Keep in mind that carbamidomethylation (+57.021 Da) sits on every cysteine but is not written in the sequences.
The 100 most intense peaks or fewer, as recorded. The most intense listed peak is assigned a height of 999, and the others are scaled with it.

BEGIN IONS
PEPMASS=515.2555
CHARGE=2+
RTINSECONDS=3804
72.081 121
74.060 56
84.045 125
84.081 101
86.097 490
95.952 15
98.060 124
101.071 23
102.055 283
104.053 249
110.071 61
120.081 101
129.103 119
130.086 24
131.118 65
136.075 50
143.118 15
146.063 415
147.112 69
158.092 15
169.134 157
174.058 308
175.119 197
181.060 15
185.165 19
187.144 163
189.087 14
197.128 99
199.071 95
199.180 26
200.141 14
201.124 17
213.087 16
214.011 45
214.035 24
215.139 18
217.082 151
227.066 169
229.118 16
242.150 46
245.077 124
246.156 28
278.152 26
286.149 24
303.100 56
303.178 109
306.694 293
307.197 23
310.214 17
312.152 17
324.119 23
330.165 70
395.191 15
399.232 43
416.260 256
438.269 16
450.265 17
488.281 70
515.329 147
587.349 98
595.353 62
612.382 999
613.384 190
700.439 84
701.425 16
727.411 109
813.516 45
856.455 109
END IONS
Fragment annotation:
175.119  y1
303.178  y2
416.260  y3
612.382  y5
306.694  y5²⁺
727.411  y6
856.455  y7
174.058  b1
303.100  b2
158.092  y1-NH3
286.149  y2-NH3
399.232  y3-NH3
595.353  y5-NH3
146.063  a1
169.134  internal PV-CO
197.128  internal PV
213.087  internal DP
217.082  internal ED-CO
227.066  internal ED-H2O
242.150  internal LQ
245.077  internal ED
310.214  internal PVL
438.269  internal PVLQ
72.081  imm V
84.045  imm E-H2O
86.097  imm L/I
101.071  imm Q
102.055  imm E
104.053  imm M
307.197  y5²⁺ iso1
613.384  y5 iso1
Possible sequences:
1) (ac)-MEDPVLQR (confidence 0.99)
PTMs: acetylation on the N-terminus | Calculated mass: 1028.4961 Da | Mass error: +0.4 ppm | Intensity explained: 73% | Backbone bonds with an ion: 6 of 7 | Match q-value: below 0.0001 | Precursor neutral mass: 1028.496 Da | Stretches of unproven order: P4-V5

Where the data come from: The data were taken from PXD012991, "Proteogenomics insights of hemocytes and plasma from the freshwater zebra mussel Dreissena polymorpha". Species sampled: Dreissena polymorpha. The digestion used trypsin. Mass spectrometer used: Q Exactive.